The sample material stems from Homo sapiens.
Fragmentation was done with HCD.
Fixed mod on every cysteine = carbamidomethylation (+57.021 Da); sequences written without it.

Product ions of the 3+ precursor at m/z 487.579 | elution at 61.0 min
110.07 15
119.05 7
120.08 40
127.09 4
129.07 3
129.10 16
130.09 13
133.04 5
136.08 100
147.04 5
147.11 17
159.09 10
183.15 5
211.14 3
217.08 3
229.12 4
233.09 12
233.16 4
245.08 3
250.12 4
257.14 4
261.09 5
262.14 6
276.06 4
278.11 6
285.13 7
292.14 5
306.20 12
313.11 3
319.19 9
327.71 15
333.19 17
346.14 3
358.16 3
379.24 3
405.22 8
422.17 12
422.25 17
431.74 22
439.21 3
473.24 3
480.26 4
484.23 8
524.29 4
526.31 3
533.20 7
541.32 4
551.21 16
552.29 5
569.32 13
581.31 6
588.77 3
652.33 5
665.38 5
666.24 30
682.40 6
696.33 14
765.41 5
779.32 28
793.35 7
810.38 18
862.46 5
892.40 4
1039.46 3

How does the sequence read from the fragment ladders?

The 3+ precursor ion, m/z 487.579, has neutral mass 1459.715 Da.

Stepping through the y ions from the C-terminus, beginning from water plus a proton (19.018):
y1 147.11: +128.09 = K
y2 262.14: +115.03 = D
y3 422.17: +160.03 = C(+57.02)
y4 551.21: +129.04 = E
y5 666.24: +115.03 = D
y6 779.32: +113.08 = L/I
y7 892.40: +113.08 = L/I
y8 1039.46: +147.06 = F
Last y -> MH+ (whole peptide): 421.26 = an unresolved gap

Stepping through the b ions from the N-terminus, beginning from a proton (1.007):
b(n) 422.25: +421.24 = an unresolved gap
b(n) 569.32: +147.07 = F
b(n) 682.40: +113.08 = L/I

From these steps alone: [421.24 Da]FLLDECDK. L is written for L/I.

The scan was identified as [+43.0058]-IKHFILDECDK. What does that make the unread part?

- [+43.0058]-IKH: calculated 421.244, observed 421.24
Its calculated mass is 1459.713 Da, and the precursor gives 1459.715.

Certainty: 99%
Explained peaks: {"immonium F": 120.08, "y5+": 666.24, "y6+": 779.32, "b5-NH3++": 333.19, "y1+": 147.11, "b3+": 422.25, "a1+": 129.10, "y4+": 551.21, "immonium H": 110.07, "b4+": 569.32, "y1-NH3+": 130.09, "y3+": 422.17, "b3-NH3+": 405.22, "int HF": 285.13, "y4-H2O+": 533.20, "y2+": 262.14, "b5+": 682.40, "b4-NH3+": 552.29, "immonium C(cam)": 133.04, "b5-NH3+": 665.38, "int CD": 276.06, "int HF-CO": 257.14, "a4+": 541.32, "y7+": 892.40, "int LD": 229.12, "int KHFI": 526.31, "y9++": 588.77, "int DE-CO": 217.08, "y8+": 1039.46, "int DE": 245.08, "int LDE": 358.16}